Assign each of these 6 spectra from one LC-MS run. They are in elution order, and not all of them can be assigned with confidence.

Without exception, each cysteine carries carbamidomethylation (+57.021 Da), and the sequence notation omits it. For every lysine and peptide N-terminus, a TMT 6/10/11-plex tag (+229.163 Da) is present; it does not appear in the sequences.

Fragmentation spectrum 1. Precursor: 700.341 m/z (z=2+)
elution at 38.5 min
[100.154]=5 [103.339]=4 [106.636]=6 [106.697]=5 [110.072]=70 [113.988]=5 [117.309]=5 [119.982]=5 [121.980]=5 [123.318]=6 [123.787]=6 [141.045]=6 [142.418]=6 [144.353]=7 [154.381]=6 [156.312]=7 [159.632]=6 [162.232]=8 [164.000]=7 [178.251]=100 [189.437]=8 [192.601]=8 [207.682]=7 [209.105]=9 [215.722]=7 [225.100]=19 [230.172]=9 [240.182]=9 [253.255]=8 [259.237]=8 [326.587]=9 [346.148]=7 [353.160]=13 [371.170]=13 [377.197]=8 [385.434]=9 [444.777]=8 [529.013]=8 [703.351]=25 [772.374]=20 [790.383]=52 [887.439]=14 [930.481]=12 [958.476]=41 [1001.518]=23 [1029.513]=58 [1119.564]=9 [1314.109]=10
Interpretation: EQSESPAAHSQ
Confidence: firm
Other contenders: -
Ion assignments: 110.072 is immonium H, 209.105 is AH internal, 225.100 is HS internal, 230.172 is cleaved tag, 353.160 is y3-H2O+, 371.170 is y3+, 377.197 is PAAH internal, 703.351 is b4+, 772.374 is b5-H2O+, 790.383 is b5+, 887.439 is b6+, 930.481 is a7+, 958.476 is b7+, 1001.518 is a8+, 1029.513 is b8+

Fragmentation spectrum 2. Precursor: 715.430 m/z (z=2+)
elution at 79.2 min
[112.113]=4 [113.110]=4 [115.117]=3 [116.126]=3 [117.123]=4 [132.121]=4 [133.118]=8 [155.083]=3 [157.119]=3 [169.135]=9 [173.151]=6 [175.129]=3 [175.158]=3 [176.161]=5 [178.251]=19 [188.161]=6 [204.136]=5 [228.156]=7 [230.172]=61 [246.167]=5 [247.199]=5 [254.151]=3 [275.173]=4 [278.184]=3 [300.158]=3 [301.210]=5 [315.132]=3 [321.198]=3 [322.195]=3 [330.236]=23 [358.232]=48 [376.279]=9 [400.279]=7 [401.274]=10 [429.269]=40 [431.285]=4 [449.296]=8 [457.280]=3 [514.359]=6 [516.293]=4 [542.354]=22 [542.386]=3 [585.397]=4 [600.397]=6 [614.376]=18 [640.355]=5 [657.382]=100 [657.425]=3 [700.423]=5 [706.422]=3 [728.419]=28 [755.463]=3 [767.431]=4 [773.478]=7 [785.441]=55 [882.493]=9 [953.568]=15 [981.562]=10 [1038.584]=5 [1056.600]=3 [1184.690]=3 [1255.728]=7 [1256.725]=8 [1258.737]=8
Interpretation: no peptide assigned

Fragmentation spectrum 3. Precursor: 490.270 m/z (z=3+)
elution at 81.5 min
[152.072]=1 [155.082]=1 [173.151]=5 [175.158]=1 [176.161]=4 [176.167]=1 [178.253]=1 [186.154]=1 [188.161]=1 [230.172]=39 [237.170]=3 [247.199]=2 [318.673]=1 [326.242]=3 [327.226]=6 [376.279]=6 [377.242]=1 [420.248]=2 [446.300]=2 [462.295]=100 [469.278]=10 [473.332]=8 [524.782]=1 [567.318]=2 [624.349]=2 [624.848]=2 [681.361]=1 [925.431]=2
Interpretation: W(+3.99)FNEDAPK
Confidence: tentative
Other contenders: -
Ion assignments: 230.172 is cleaved tag, 237.170 is y2++, 376.279 is y1+, 420.248 is b1+, 473.332 is y2+, 567.318 is b2+, 681.361 is b3+, 925.431 is b5+

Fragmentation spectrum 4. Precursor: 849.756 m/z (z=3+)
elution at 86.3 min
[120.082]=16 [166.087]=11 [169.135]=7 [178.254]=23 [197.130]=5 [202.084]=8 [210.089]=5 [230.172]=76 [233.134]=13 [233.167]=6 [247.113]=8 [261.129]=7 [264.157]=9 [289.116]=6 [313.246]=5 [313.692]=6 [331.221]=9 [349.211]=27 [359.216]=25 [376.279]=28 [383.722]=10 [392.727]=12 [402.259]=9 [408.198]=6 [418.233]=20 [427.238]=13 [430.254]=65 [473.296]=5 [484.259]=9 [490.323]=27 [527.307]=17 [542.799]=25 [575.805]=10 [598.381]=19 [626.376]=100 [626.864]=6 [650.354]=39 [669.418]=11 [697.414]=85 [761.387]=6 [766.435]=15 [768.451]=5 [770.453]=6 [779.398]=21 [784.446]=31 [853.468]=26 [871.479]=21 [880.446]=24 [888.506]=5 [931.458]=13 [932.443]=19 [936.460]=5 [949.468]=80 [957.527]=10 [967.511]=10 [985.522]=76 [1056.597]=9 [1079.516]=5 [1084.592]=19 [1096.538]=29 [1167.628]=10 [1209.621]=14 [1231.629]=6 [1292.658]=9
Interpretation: EAPIASSN(+0.98)VMLYCTECNK at M+1
Confidence: good
Other contenders: -
Ion assignments: 230.172 is cleaved tag, 331.221 is a1+, 359.216 is b1+, 376.279 is y1+, 402.259 is a2+, 408.198 is MLY internal, 430.254 is b2+, 473.296 is y2-NH3+, 490.323 is y2+, 527.307 is b3+, 650.354 is y3+, 761.387 is y4-H2O+, 779.398 is y4+, 880.446 is y5+

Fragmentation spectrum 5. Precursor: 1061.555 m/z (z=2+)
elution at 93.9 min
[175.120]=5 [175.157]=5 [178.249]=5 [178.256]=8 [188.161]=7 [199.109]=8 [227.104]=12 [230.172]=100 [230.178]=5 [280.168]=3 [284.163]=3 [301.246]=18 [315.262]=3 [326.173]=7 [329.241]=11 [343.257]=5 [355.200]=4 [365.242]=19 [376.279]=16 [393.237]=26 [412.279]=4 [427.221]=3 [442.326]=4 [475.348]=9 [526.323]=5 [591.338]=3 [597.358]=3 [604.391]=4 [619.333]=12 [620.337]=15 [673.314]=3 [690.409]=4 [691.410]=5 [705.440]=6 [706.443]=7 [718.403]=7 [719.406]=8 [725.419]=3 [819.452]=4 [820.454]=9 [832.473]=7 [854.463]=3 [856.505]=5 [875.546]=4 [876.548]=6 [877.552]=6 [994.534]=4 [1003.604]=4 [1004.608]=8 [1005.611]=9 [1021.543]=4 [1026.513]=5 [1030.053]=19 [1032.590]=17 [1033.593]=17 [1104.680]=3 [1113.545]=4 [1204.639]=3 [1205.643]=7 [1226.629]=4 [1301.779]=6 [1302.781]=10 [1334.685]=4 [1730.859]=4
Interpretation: VM(+15.99)NAQEGDSLPVSAFVGR
Confidence: fair
Other contenders: -
Ion assignments: 175.120 is y1+, 230.172 is cleaved tag, 301.246 is a1+, 329.241 is b1+, 412.279 is b2-CH4SO+, 526.323 is b3-CH4SO+, 597.358 is b4-CH4SO+, 725.419 is b5-CH4SO+, 832.473 is y8+, 854.463 is b6-CH4SO+, 1026.513 is b8-CH4SO+, 1032.590 is y10+, 1033.593 is y10+ isotope, 1113.545 is b9-CH4SO+, 1204.639 is y12+, 1226.629 is b10-CH4SO+

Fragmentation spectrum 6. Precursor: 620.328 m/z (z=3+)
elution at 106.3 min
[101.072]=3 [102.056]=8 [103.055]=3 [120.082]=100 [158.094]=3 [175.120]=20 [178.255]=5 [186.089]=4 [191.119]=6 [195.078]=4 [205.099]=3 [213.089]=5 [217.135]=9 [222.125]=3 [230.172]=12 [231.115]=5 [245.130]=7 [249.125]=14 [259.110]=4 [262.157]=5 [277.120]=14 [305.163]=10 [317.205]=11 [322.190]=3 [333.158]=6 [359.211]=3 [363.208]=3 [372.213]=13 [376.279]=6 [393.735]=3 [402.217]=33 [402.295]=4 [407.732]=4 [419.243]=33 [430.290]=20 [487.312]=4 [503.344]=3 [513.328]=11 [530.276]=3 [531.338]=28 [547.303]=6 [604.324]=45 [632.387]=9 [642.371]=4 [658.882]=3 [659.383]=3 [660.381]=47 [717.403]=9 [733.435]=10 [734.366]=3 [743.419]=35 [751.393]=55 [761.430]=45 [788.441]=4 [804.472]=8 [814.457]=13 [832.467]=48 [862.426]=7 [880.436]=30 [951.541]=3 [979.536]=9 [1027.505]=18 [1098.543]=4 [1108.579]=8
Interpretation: SLTETAFEFGQPFR
Confidence: firm
Other contenders: -
Ion assignments: 101.072 is immonium Q, 102.056 is immonium E, 120.082 is immonium F, 158.094 is y1-NH3+, 175.120 is y1+, 186.089 is GQ internal, 205.099 is FG internal, 217.135 is PF-CO internal, 230.172 is cleaved tag, 245.130 is PF internal, 249.125 is FE-CO internal, 259.110 is FE-H2O internal, 277.120 is FE internal, 305.163 is y2-NH3+, 317.205 is b1+, 322.190 is y2+, 333.158 is FGQ internal, 402.217 is y3-NH3+, 402.295 is a2+, 419.243 is y3+, 430.290 is b2+, 503.344 is a3+, 513.328 is b3-H2O+, 530.276 is y4-NH3+, 531.338 is b3+, 547.303 is y4+, 604.324 is y5+, 632.387 is a4+, 642.371 is b4-H2O+, 660.381 is b4+, 733.435 is a5+, 734.366 is y6-NH3+, 743.419 is b5-H2O+, 751.393 is y6+, 761.430 is b5+, 804.472 is a6+, 814.457 is b6-H2O+, 832.467 is b6+, 862.426 is y7-H2O+, 880.436 is y7+, 951.541 is a7+, 979.536 is b7+, 1027.505 is y8+, 1098.543 is y9+, 1108.579 is b8+

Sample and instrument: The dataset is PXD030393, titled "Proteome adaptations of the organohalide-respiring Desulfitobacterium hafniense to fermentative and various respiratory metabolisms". Organism: Desulfitobacterium hafniense DCB-2. Cleavage enzyme: trypsin. Spectra from Orbitrap Fusion Lumos, fragmentation method HCD.